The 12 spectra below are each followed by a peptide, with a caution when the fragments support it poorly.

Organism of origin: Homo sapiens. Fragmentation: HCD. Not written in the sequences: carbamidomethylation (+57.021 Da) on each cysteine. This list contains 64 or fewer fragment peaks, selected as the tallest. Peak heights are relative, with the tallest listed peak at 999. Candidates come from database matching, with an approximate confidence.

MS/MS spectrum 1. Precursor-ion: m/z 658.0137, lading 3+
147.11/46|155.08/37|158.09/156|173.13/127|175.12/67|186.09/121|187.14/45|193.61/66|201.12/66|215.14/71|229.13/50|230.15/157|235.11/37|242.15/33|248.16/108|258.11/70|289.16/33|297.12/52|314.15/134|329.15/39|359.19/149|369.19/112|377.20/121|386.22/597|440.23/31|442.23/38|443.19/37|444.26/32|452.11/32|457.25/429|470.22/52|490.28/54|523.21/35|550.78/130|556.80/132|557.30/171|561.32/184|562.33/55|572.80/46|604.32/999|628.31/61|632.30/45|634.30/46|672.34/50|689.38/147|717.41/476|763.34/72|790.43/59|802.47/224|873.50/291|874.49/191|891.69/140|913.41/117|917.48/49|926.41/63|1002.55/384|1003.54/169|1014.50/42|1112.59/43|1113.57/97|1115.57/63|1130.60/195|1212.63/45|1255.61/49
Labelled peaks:
* 147.11 = y1
* 230.15 = y2-H2O
* 248.16 = y2
* 314.15 = internal NAQ
* 329.15 = internal AQE
* 359.19 = y3-H2O
* 377.20 = y3
* 443.19 = internal NAQE
* 490.28 = y4
* 556.80 = y10-H2O++
* 557.30 = y10-NH3++
* 561.32 = y5
* 689.38 = y6
* 802.47 = y7
* 873.50 = y8
* 1002.55 = y9
* 1112.59 = y10-H2O
* 1113.57 = y10-NH3
* 1130.60 = y10
Best candidate: KN[Deamidated]GDIKNAQEALQAIETK
Certainty: 95%
Runners-up: nothing close
Modifications: deamidation on N2 | Mass error: -4.1 ppm | Explained intensity: 34% | Protein match: Exportin-T (XPOT, O43592) | Organism: Homo sapiens | Precursor neutral mass: 1971.019 Da

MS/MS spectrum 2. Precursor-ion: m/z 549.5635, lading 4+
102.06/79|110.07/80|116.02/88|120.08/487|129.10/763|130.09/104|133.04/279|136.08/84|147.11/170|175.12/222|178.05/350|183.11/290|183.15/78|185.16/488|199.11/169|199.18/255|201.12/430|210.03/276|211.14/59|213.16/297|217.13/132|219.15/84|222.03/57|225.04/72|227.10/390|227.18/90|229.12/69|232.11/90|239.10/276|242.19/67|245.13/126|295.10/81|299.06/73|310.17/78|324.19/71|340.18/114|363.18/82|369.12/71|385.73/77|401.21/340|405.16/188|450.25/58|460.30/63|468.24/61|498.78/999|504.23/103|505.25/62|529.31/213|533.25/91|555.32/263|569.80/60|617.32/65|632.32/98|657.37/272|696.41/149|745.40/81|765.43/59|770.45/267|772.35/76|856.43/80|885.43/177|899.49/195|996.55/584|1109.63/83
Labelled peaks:
* 102.06 = a1
* 120.08 = immonium F
* 133.04 = immonium C(cam)
* 175.12 = y1
* 183.15 = internal LP-CO
* 185.16 = internal VI-CO
* 199.11 = internal PE-CO
* 199.18 = internal IL-CO
* 201.12 = a2
* 211.14 = internal LP
* 213.16 = internal VI
* 217.13 = internal PF-CO
* 227.10 = internal PE
* 227.18 = internal IL
* 229.12 = b2
* 242.19 = internal IK
* 245.13 = internal PF
* 324.19 = b3-H2O
* 340.18 = internal LPE
* 385.73 = y6++
* 401.21 = y3
* 405.16 = internal PFC
* 450.25 = y7++
* 468.24 = internal PEIQ
* 498.78 = y8++
* 504.23 = internal PFCV
* 529.31 = y4
* 533.25 = internal KPFC
* 555.32 = y9++
* 657.37 = y5
* 696.41 = b6-H2O
* 770.45 = y6
* 856.43 = b7-H2O
* 899.49 = y7
* 996.55 = y8
* 1109.63 = y9
Best candidate: EVIKPFCVILPEIQKPER
Certainty: 99%
Runners-up: nothing close
Modifications: only the fixed ones | Mass error: +3.0 ppm | Explained intensity: 67% | Protein match: Protein transport protein Sec61 subunit alpha isoform 1 (SEC61A1, P61619) | Organism: Homo sapiens | Precursor neutral mass: 2194.225 Da

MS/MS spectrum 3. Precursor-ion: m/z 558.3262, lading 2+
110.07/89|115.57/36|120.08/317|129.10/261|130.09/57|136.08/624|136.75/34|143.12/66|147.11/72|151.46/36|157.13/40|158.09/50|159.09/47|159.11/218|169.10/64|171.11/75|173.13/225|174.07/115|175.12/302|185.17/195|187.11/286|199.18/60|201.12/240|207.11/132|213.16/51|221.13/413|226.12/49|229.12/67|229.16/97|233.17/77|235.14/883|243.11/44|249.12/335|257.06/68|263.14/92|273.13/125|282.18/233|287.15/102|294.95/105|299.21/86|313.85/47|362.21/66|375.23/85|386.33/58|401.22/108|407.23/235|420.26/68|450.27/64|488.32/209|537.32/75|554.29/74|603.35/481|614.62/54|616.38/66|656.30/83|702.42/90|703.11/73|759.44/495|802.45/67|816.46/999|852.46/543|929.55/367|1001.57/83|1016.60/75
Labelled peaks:
* 158.09 = y1-NH3
* 159.11 = a2
* 169.10 = b2-H2O
* 175.12 = y1
* 187.11 = b2
* 282.18 = b3-H2O
* 375.23 = y3
* 488.32 = y4
* 603.35 = y5
* 702.42 = y6
* 759.44 = y7
* 816.46 = y8
* 929.55 = y9
Best candidate: VSLGGVDLTVR
Certainty: 99%
Runners-up: nothing close
Modifications: none | Mass error: +2.9 ppm | Explained intensity: 35% | Protein match: Cullin-3 (CUL3, Q13618) | Organism: Homo sapiens | Precursor neutral mass: 1114.638 Da

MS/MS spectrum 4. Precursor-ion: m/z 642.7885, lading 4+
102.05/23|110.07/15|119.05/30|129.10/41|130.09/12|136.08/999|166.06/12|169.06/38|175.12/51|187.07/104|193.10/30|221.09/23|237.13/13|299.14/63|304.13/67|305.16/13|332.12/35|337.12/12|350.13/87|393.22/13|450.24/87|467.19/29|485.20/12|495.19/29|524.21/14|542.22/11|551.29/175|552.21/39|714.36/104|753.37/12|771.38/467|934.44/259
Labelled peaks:
* 102.05 = immonium E
* 136.08 = immonium Y
* 169.06 = internal EG-H2O
* 175.12 = y1
* 187.07 = internal EG
* 193.10 = internal GY-CO
* 221.09 = internal GY
* 305.16 = y2-NH3
* 332.12 = internal EGY-H2O
* 350.13 = internal EGY
* 393.22 = y3
* 450.24 = y4
* 485.20 = internal YGYT
* 551.29 = y5
* 714.36 = y6
* 753.37 = y7-H2O
* 771.38 = y7
* 934.44 = y8
Best candidate: GSGLNLCEPNN[Deamidated]KEGYYGYTGAFR
Certainty: 30%
Runners-up: GSGLN[Deamidated]LCEPNNKEGYYGYTGAFR - 30%; GSGLNLCEPN[Deamidated]NKEGYYGYTGAFR - 30%
Protein match: Serotransferrin (TF, P02787) | Organism: Homo sapiens | Precursor neutral mass: 2567.125 Da

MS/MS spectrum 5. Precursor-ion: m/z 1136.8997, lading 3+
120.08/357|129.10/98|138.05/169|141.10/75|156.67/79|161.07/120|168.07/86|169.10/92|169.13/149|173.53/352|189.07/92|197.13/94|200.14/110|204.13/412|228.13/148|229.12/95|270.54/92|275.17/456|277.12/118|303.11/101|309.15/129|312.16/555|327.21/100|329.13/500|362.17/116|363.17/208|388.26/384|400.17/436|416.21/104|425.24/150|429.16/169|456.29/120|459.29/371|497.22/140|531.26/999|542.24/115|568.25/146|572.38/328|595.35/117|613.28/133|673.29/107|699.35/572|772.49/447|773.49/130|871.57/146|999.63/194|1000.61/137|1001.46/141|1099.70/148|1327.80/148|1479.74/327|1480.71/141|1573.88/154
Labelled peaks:
* 120.08 = immonium F
* 129.10 = y1-H2O
* 161.07 = a2
* 189.07 = b2
* 204.13 = y2
* 275.17 = y3
* 303.11 = b3
* 312.16 = internal PVD
* 327.21 = internal VQV
* 388.26 = y4
* 400.17 = b4
* 425.24 = internal PVDL
* 459.29 = y5
* 572.38 = y6
* 772.49 = y8
* 871.57 = y9
* 999.63 = y10
* 1327.80 = y13
Best candidate: GMNPVDLFEANDLFESGNMTQVQVSLLALAGK
Certainty: 90%
Runners-up: nothing close
Modifications: none | Mass error: +0.9 ppm | Explained intensity: 43% | Protein match: Calponin-2 (CNN2, Q99439) | Organism: Homo sapiens | Precursor neutral mass: 3407.677 Da

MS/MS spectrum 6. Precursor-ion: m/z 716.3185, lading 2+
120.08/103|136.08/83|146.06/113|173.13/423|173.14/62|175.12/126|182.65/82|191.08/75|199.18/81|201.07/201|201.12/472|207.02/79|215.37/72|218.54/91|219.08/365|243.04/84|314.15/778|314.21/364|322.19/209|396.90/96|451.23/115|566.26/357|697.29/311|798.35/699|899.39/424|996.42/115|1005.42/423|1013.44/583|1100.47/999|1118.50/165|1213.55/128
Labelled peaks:
* 120.08 = immonium F
* 173.13 = internal SI-CO
* 175.12 = y1
* 191.08 = a2
* 201.07 = b2-H2O
* 201.12 = internal SI
* 219.08 = b2
* 314.15 = b3-H2O
* 322.19 = y2
* 451.23 = y3
* 566.26 = y4
* 697.29 = y5
* 798.35 = y6
* 899.39 = y7
* 996.42 = y8-NH3
* 1013.44 = y8
* 1100.47 = y9
* 1213.55 = y10
Best candidate: MSISNTTMDEFR
Certainty: 99%
Runners-up: nothing close
Modifications: none | Mass error: +3.8 ppm | Explained intensity: 78% | Protein match: Cullin-3 (CUL3, Q13618) | Organism: Homo sapiens | Precursor neutral mass: 1430.622 Da

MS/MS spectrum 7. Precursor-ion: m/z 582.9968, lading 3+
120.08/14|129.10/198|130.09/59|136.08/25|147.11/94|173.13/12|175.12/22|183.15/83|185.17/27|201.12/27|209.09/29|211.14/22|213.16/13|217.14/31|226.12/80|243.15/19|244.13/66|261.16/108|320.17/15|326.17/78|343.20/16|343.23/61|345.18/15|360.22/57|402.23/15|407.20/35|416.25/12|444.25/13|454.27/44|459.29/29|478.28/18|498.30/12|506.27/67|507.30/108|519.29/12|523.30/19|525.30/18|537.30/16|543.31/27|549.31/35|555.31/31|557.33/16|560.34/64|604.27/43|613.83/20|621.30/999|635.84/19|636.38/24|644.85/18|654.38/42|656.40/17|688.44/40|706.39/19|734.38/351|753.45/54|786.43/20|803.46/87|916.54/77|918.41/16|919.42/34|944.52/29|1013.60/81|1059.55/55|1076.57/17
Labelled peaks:
* 129.10 = y1-H2O
* 130.09 = y1-NH3
* 136.08 = immonium Y
* 147.11 = y1
* 173.13 = internal TV-CO
* 183.15 = internal IP-CO
* 201.12 = internal TV
* 211.14 = internal IP
* 243.15 = y2-H2O
* 244.13 = y2-NH3
* 261.16 = y2
* 320.17 = b2
* 326.17 = internal DIP
* 343.20 = y3-NH3
* 345.18 = internal DKT
* 360.22 = y3
* 402.23 = y7++
* 407.20 = b3
* 444.25 = internal DKTV
* 454.27 = internal PLDK
* 459.29 = y4
* 478.28 = a4
* 498.30 = y9-H2O++
* 506.27 = b4
* 507.30 = y9++
* 543.31 = y5-NH3
* 555.31 = internal PLDKT
* 560.34 = y5
* 604.27 = b5-NH3
* 621.30 = b5
* 635.84 = b11-H2O++
* 644.85 = b11++
* 654.38 = internal PLDKTV
* 688.44 = y6
* 706.39 = a6
* 734.38 = b6
* 786.43 = y7-NH3
* 803.46 = y7
* 916.54 = y8
* 944.52 = b8
* 1013.60 = y9
* 1059.55 = b9
Best candidate: RYSVDIPLDKTVVNK
Certainty: 99%
Runners-up: nothing close
Modifications: none | Mass error: +0.6 ppm | Explained intensity: 85% | Protein match: Large ribosomal subunit protein eL27 (RPL27, P61353) | Organism: Homo sapiens | Precursor neutral mass: 1745.969 Da

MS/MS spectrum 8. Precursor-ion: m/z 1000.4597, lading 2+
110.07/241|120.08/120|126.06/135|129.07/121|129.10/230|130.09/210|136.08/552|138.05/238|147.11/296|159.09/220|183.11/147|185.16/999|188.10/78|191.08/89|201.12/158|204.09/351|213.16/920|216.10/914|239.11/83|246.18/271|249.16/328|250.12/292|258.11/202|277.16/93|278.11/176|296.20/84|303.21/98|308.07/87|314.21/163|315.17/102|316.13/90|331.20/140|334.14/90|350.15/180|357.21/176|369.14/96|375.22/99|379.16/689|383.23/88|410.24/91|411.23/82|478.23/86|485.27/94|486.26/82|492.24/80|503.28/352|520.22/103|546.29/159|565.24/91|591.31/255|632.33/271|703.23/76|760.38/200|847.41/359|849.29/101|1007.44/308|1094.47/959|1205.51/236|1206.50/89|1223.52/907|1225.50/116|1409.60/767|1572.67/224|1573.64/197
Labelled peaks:
* 129.10 = y1-H2O
* 130.09 = y1-NH3
* 136.08 = immonium Y
* 147.11 = y1
* 159.09 = immonium W
* 183.11 = internal VT-H2O
* 185.16 = a2
* 188.10 = internal TN-CO
* 201.12 = internal VT
* 213.16 = b2
* 216.10 = internal TN
* 246.18 = y2
* 250.12 = internal NY-CO
* 258.11 = internal QE
* 278.11 = internal NY
* 296.20 = b3-H2O
* 314.21 = b3
* 315.17 = internal VTN
* 316.13 = internal WE
* 350.15 = internal YW
* 357.21 = y3-H2O
* 375.22 = y3
* 379.16 = internal TNY
* 410.24 = b4-H2O
* 411.23 = b4-NH3
* 478.23 = internal VTNY
* 485.27 = y4-H2O
* 486.26 = y4-NH3
* 503.28 = y4
* 565.24 = internal TNYW
* 591.31 = b5
* 632.33 = y5
* 760.38 = y6
* 847.41 = y7
* 1007.44 = y8
* 1094.47 = y9
* 1205.51 = y10-H2O
* 1206.50 = y10-NH3
* 1223.52 = y10
* 1409.60 = y11
* 1572.67 = y12
Best candidate: IVTNYWESCSQEQEVK
Certainty: 99%
Runners-up: nothing close
Modifications: only the fixed ones | Mass error: +2.8 ppm | Explained intensity: 80% | Protein match: NmrA-like family domain-containing protein 1 (NMRAL1, Q9HBL8) | Organism: Homo sapiens | Precursor neutral mass: 1998.905 Da

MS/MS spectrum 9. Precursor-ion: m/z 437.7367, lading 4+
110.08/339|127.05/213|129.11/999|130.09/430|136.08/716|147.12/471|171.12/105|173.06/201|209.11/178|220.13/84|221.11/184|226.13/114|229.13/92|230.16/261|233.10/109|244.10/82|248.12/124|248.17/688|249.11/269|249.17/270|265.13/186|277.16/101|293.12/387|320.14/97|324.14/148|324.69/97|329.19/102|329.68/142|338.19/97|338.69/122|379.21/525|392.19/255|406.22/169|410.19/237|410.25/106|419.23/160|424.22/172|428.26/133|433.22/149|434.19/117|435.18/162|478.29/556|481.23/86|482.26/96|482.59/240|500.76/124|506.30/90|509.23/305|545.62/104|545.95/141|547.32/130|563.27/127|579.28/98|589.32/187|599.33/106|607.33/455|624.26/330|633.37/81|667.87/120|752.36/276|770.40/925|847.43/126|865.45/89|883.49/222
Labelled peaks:
* 424.22 = b10+++
* 433.22 = y7-H2O++
* 752.36 = y6-H2O
* 865.45 = y7-H2O
Best candidate: [Carbamyl]-IAVLCHKLYEVMTK
Certainty: 45%
Runners-up: nothing close
Precursor neutral mass: 1746.918 Da

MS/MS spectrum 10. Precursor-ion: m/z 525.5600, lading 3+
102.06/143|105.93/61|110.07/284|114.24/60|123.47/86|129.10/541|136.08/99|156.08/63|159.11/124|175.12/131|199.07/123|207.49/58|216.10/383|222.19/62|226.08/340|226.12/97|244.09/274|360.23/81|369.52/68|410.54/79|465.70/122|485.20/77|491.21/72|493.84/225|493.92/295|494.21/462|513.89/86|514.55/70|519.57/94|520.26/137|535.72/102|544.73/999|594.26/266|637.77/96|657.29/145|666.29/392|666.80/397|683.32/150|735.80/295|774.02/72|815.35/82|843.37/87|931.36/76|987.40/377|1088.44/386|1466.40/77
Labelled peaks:
* 102.06 = immonium E
* 136.08 = immonium Y
* 175.12 = y1
* 216.10 = a2
* 226.08 = b2-H2O
* 244.09 = b2
* 360.23 = y3
* 465.70 = y7++
* 485.20 = y8-H2O++
* 494.21 = y8++
* 520.26 = y4
* 535.72 = y9-H2O++
* 544.73 = y9++
* 594.26 = y10++
* 637.77 = y11++
* 657.29 = y12-H2O++
* 666.29 = y12++
* 666.80 = y12++ iso1
* 683.32 = y5
* 843.37 = y6
* 987.40 = y8
* 1088.44 = y9
Best candidate: NEGSVTGSCYCGKR
Certainty: 99%
Runners-up: nothing close
Modifications: only the fixed ones | Mass error: -2.0 ppm | Explained intensity: 64% | Protein match: C-X-C motif chemokine 16 (CXCL16, Q9H2A7) | Organism: Homo sapiens | Precursor neutral mass: 1573.658 Da

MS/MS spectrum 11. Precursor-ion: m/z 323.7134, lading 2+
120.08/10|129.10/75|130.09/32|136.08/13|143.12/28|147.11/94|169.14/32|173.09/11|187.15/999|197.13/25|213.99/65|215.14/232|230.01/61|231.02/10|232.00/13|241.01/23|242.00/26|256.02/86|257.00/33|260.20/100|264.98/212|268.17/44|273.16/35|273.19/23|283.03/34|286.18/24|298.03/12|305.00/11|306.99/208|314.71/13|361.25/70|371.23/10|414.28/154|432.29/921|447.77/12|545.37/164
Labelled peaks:
* 129.10 = y1-H2O
* 130.09 = y1-NH3
* 147.11 = y1
* 173.09 = internal AT
* 187.15 = a2
* 197.13 = b2-H2O
* 215.14 = b2
* 260.20 = y2
* 268.17 = b3-H2O
* 273.19 = y5++
* 286.18 = b3
* 314.71 = parent-H2O++
* 361.25 = y3
* 414.28 = y4-H2O
* 432.29 = y4
* 545.37 = y5
Best candidate: TLATIK
Certainty: 50%
Runners-up: TLATLK - 50%
Precursor neutral mass: 645.412 Da

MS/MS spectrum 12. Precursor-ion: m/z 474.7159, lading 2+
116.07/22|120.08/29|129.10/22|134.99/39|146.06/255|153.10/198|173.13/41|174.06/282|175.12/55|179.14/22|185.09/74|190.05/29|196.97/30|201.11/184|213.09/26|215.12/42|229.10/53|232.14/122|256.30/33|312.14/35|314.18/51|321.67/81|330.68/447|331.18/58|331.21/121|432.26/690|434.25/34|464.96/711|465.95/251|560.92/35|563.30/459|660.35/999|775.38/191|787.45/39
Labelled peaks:
* 146.06 = a1
* 174.06 = b1
* 175.12 = y1
* 185.09 = internal DP-CO
* 201.11 = internal PM-CO
* 213.09 = internal DP
* 215.12 = y2-NH3
* 229.10 = internal PM
* 232.14 = y2
* 314.18 = y3-NH3
* 321.67 = y6-H2O++
* 330.68 = y6++
* 331.21 = y3
* 432.26 = y4
* 563.30 = y5
* 660.35 = y6
* 775.38 = y7
Best candidate: [Acetyl]-MDPMTVGR
Certainty: 99%
Runners-up: nothing close
Modifications: acetylation on the N-terminus | Mass error: -3.4 ppm | Explained intensity: 72% | Protein match: ETS domain-containing protein Elk-4 (ELK4, P28324) | Organism: Homo sapiens | Precursor neutral mass: 947.417 Da